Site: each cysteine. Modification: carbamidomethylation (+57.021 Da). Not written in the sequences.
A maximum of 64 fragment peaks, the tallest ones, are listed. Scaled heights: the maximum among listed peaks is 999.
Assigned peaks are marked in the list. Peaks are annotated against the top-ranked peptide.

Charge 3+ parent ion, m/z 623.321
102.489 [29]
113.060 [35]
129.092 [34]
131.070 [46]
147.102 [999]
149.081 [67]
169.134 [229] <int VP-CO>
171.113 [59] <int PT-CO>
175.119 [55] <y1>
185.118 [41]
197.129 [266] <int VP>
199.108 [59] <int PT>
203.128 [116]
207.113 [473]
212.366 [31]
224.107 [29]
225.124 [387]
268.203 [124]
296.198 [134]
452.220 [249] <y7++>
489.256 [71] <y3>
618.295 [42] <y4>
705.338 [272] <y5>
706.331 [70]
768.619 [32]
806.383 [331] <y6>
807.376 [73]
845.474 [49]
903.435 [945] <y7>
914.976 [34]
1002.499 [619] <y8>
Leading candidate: FLYNKLSVPTSEWQR
Probability: 0.90
Also possible: none
Modified residues: none | Chemical formula: C87H130N22O24 | Calculated monoisotopic mass: 1866.9628 Da | Bonds covered: 7 of 14 | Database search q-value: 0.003 | Order taken from the database: F1-S7, W13-Q14

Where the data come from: Sampled organism(s): Homo sapiens. The study characterises proteins associated with the histone methyltransferase DOT1L in the human leukemia cell line K562. Nuclear extracts were immunoprecipitated with a DOT1L antibody or control IgG, and the co-precipitated proteins were identified by mass spectrometry. The sample: strain: K562; material: nuclear extract; extract: co-immunoprecipitation. The proteins underwent trypsin digestion. Acquired on Q Exactive.